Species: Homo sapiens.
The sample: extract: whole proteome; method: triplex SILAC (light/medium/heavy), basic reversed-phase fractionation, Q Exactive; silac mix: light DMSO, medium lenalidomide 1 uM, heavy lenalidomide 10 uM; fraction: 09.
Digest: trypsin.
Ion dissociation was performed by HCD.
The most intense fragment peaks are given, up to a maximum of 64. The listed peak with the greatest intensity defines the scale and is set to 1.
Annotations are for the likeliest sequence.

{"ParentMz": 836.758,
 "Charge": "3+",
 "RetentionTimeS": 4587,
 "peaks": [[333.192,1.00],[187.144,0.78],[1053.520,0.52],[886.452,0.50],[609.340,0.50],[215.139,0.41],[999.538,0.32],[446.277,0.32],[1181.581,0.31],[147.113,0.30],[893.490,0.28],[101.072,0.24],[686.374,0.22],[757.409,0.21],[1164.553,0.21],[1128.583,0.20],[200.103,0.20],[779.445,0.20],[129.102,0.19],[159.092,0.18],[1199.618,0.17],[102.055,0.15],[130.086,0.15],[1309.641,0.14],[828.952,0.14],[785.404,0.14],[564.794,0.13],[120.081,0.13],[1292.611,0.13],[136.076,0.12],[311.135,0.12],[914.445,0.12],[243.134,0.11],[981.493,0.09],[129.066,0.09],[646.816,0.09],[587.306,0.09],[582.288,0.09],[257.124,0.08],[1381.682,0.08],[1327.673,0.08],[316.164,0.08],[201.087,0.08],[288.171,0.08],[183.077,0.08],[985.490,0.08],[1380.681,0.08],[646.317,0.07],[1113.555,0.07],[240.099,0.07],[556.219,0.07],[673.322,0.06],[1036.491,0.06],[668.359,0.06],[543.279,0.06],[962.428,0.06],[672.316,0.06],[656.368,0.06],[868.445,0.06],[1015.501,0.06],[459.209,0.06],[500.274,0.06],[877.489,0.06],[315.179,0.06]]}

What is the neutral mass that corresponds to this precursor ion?
Taking the proton mass 1.00728 off the m/z and then multiplying by 3 gives 2507.252 Da.

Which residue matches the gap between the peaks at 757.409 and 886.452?
It works out to 129.043, which fits glutamate (E) (residue mass 129.043).

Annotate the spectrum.
| m/z | ion |
|---|---|
| 147.113 | y1 |
| 333.192 | y2 |
| 446.277 | y3 |
| 609.340 | y4 |
| 779.445 | y6 |
| 893.490 | y7 |
| 1053.520 | y8 |
| 1181.581 | y9 |
| 1309.641 | y10 |
| 1380.681 | y11 |
| 215.139 | b2 |
| 459.209 | b4 |
| 587.306 | b5 |
| 686.374 | b6 |
| 757.409 | b7 |
| 886.452 | b8 |
| 999.538 | b9 |
| 500.274 | b9^2 |
| 1128.583 | b10 |
| 564.794 | b10^2 |
| 1199.618 | b11 |
| 1327.673 | b12 |
| 129.102 | y1-H2O |
| 130.086 | y1-NH3 |
| 315.179 | y2-H2O |
| 316.164 | y2-NH3 |
| 1036.491 | y8-NH3 |
| 1164.553 | y9-NH3 |
| 1292.611 | y10-NH3 |
| 646.816 | y10-NH3^2 |
| 668.359 | b6-H2O |
| 868.445 | b8-H2O |
| 187.144 | a2 |
| 183.077 | internal AE-H2O |
| 200.103 | internal AQ |
| 201.087 | internal AE |
| 243.134 | internal LE |
| 257.124 | internal QQ |
| 101.072 | imm. Q |
| 102.055 | imm. E |
| 136.076 | imm. Y |
| 159.092 | imm. W |
| 1381.682 | y11 isotope |

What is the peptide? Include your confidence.
TLEDKVAEIEAQQC(cam)NGIYIWK (prob. 0.99)

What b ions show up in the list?
b2, b4, b5, b6, b7, b8, b9, b10, b11 and b12.

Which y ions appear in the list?
y1, y2, y3, y4, y6, y7, y8, y9, y10 and y11.

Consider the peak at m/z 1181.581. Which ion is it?
The ion y9 gives the peak at m/z 1181.581; it corresponds to the last 9 residues (QCNGIYIWK), charge 1+.

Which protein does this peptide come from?
TNF receptor-associated factor 6 (TRAF6, Q9Y4K3), residues 336 to 356.